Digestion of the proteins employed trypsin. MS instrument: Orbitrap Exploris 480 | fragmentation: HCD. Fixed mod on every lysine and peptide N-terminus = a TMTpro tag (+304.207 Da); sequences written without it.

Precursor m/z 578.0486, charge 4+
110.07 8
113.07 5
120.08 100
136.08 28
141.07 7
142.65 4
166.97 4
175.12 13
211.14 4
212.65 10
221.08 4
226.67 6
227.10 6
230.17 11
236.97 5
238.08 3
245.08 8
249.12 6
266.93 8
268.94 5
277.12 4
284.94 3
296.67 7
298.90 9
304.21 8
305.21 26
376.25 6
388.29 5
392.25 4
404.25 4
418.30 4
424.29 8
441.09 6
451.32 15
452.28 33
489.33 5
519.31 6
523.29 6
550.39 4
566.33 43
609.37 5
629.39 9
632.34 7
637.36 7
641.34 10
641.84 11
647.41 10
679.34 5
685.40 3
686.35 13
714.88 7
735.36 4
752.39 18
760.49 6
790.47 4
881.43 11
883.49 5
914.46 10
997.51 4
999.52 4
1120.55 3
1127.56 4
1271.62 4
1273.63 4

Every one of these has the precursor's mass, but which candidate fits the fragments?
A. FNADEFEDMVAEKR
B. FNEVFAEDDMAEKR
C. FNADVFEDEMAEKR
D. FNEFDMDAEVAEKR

Answer: A
How many b and y ions match? 11 for A, 5 for B, 8 for C and 5 for D.

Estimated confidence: almost certain, 99%
Peak labels: 120.08 -> imm(F), 175.12 -> y1, 245.08 -> int(DE), 249.12 -> int(EF-CO), 277.12 -> int(EF), 304.21 -> y2^2, 305.21 -> cleaved tag, 404.25 -> y4^2, 424.29 -> a1, 452.28 -> b1, 519.31 -> y6^2, 566.33 -> b2, 609.37 -> a3, 632.34 -> y8-H2O^2, 637.36 -> b3, 641.34 -> y8^2, 641.84 -> y8^2 M+1, 714.88 -> y9^2, 735.36 -> b4-NH3, 752.39 -> b4, 790.47 -> y4-NH3, 881.43 -> b5